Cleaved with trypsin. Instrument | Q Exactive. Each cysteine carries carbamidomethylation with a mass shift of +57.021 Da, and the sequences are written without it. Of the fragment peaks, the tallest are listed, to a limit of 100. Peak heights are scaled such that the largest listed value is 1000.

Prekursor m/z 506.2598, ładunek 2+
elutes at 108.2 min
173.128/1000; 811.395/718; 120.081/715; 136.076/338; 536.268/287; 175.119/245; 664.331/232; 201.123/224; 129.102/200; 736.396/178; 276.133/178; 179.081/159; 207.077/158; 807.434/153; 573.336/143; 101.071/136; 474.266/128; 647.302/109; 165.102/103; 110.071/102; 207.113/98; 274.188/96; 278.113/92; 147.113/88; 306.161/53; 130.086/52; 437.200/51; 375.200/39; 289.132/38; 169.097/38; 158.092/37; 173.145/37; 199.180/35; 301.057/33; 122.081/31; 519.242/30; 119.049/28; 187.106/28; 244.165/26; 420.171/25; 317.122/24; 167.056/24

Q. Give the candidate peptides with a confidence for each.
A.
* TVFQVMMR	0.99

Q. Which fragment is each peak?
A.
| m/z | ion |
|---|---|
| 101.071 | immonium Q |
| 120.081 | immonium F |
| 158.092 | y1-NH3 |
| 173.128 | a2 |
| 175.119 | y1 |
| 201.123 | b2 |
| 276.133 | internal-FQ |
| 289.132 | y2-NH3 |
| 306.161 | y2 |
| 375.200 | internal-VFQ |
| 420.171 | y3-NH3 |
| 437.200 | y3 |
| 519.242 | y4-NH3 |
| 536.268 | y4 |
| 647.302 | y5-NH3 |
| 664.331 | y5 |
| 811.395 | y6 |

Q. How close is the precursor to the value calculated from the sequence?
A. +0.9 ppm, based on a calculated m/z of 506.2593.

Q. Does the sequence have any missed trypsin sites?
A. None were missed.

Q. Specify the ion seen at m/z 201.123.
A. The peak at m/z 201.123 is assigned to b2, which represents the first 2 residues (TV), charge 1+.